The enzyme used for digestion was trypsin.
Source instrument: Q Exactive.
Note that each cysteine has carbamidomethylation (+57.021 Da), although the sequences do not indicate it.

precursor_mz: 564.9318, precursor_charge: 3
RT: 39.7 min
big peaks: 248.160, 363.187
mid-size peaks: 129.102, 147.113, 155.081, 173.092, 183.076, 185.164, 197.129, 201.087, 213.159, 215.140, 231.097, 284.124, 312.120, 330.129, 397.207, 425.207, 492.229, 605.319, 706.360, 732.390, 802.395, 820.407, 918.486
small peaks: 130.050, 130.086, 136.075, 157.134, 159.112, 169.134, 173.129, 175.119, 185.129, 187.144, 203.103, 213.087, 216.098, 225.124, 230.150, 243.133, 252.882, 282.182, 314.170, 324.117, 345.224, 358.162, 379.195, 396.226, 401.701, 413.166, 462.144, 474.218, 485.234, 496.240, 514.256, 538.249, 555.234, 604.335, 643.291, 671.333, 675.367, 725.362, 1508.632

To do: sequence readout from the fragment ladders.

The precursor, m/z 564.9318 with charge state 3+, has neutral mass 1691.774 Da.

Series: y; read from: C-terminus; start: water plus a proton (19.018):
y1 147.113: +128.095 = K
y2 248.160: +101.047 = T
y3 363.187: +115.027 = a gap consistent with D
y4 492.229: +129.042 = E
y5 605.319: +113.090 = L/I
y6 706.360: +101.041 = T
y7 820.407: +114.047 = N
Taking the last y ion from MH+ leaves 872.37 = residues left unassigned

b ladder, read from the N-terminal end, beginning with a proton (1.007):
b2 201.087: +200.080 = possibly A + E
b3 330.129: +129.042 = E
b5 514.256: +184.127 = possibly A + L/I
b6 643.291: +129.035 = E

From b 643.291, y 820.407 and the neutral mass: 230.09 = possibly E + T, or M + V

What the steps support is {200.080}E{184.127}E{230.09}NTLE{115.027}TK; they leave the rest open. Leu and Ile weigh the same, so both are written L.

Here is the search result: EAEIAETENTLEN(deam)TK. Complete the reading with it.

- EA: calculated 200.080, observed 200.080
- IA: calculated 184.121, observed 184.127
- TE: calculated 230.090, observed 230.09
- N(deam): calculated 115.027, observed 115.027
The peptide's calculated mass is 1691.774 Da.

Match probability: 99%
Annotation:
147.113 → y1+ +K
248.160 → y2+ +T
363.187 → y3+ +N(deam)
492.229 → y4+ +E
605.319 → y5+ +L
706.360 → y6+ +T
820.407 → y7+ +N
201.087 → b2+ +EA
330.129 → b3+ +E
514.256 → b5+ +IA
643.291 → b6+ +E
129.102 → y1-H2O+
130.086 → y1-NH3+
230.150 → y2-H2O+
474.218 → y4-H2O+
802.395 → y7-H2O+
401.701 → y7-H2O++
183.076 → b2-H2O+
312.120 → b3-H2O+
425.207 → b4-H2O+
496.240 → b5-H2O+
173.092 → a2+
157.134 → IA-CO internal
185.129 → IA internal
187.144 → TL-CO internal
197.129 → TL-H2O internal
203.103 → ET-CO internal
213.087 → ET-H2O internal
215.140 → TL internal
216.098 → NT internal
225.124 → EI-H2O internal
231.097 → ET internal
243.133 → EI internal
314.170 → AEI internal
358.162 → LEN(deam) internal